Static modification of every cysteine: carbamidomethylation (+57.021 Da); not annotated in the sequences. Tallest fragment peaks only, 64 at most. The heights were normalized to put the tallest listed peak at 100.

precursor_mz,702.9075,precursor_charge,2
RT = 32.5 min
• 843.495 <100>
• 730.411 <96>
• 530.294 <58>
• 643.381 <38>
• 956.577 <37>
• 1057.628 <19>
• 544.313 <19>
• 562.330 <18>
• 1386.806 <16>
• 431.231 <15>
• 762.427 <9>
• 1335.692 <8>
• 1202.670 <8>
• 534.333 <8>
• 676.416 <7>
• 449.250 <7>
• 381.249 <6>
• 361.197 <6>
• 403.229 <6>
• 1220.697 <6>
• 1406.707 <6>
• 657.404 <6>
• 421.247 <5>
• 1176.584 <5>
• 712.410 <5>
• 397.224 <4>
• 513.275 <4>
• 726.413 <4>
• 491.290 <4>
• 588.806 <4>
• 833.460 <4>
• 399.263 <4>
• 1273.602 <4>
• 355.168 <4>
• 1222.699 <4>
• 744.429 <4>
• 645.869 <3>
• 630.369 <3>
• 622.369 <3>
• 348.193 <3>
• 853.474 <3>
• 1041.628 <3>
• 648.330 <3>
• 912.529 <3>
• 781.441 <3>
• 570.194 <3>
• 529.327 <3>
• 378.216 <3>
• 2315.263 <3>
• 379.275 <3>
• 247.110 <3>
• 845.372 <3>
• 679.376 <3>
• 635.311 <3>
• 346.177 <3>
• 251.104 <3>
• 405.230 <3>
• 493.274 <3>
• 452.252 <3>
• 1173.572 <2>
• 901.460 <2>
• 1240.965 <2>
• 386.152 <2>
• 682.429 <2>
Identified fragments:
b3: 348.193
b4-H2O: 431.231
int(YTIL): 491.290
y5-NH3: 513.275
y5: 530.294
a5: 534.333
b5-H2O: 544.313
b5: 562.330
y6: 643.381
b6-H2O: 657.404
y7-H2O: 712.410
y7: 730.411
b7-H2O: 744.429
y8: 843.495
y9: 956.577
y10: 1057.628
y11-H2O: 1202.670
y11: 1220.697
Best hit: IAYTILSLPANTK, confident, 99%
Modifications: none
Formula: C65H109N15O19
Intensity explained: 70%
Measured neutral mass: 1403.800 Da
Residues the ladder does not order: I1-A2, P9-K13

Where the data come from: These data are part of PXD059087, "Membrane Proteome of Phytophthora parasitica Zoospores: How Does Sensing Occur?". The biological source of the sample is Phytophthora nicotianae. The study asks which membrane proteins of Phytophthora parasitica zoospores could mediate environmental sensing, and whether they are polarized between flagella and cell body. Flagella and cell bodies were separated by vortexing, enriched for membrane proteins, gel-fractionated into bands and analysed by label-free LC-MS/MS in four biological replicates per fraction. Digestion enzyme: trypsin. Instrument used: timsTOF Pro.